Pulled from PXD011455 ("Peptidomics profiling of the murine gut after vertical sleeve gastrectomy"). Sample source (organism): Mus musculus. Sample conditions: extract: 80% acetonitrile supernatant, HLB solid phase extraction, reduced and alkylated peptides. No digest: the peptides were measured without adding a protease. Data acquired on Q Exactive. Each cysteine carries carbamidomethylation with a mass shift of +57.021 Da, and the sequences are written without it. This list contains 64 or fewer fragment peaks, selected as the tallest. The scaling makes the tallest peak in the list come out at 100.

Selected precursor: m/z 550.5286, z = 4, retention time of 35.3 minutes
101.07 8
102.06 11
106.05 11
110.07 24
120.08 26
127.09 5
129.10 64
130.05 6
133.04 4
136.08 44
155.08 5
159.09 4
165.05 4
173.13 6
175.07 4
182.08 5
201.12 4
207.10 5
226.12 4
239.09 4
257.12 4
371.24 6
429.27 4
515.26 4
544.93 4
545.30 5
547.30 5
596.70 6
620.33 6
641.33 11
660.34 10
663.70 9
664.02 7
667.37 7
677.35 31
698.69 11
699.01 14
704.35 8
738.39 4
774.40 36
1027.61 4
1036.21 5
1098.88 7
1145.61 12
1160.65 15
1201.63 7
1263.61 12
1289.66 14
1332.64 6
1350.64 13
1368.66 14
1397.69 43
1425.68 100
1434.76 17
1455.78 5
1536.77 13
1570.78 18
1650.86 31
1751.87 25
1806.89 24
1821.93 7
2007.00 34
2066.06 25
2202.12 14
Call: SGPRAFSSRSFTSGPGARISSS (very likely)
Modified residues: none | Elemental formula: C92H147N31O32 | Calculated monoisotopic mass: 2198.0828 Da | Error: +1.1 ppm | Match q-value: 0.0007 | Protein match: Keratin, type II cytoskeletal 8 (Krt8, P11679) | Protein positions: 15-36 | Precursor neutral mass: 2198.085 Da | Order taken from the database: S1-S13, A17-R18, I19-S20
Annotation: y1 at 106.05 | imm F at 120.08 | y2-H2O at 175.07 | internal PGA at 226.12 | y6 at 620.33 | y7-NH3 at 660.34 | y7 at 677.35 | b21+++ at 698.69 | b14-H2O++ at 704.35 | y8 at 774.40 | b12-H2O at 1263.61 | b13-H2O at 1350.64 | b13 at 1368.66 | a14 at 1397.69 | b14 at 1425.68 | b18 at 1806.89 | b20 at 2007.00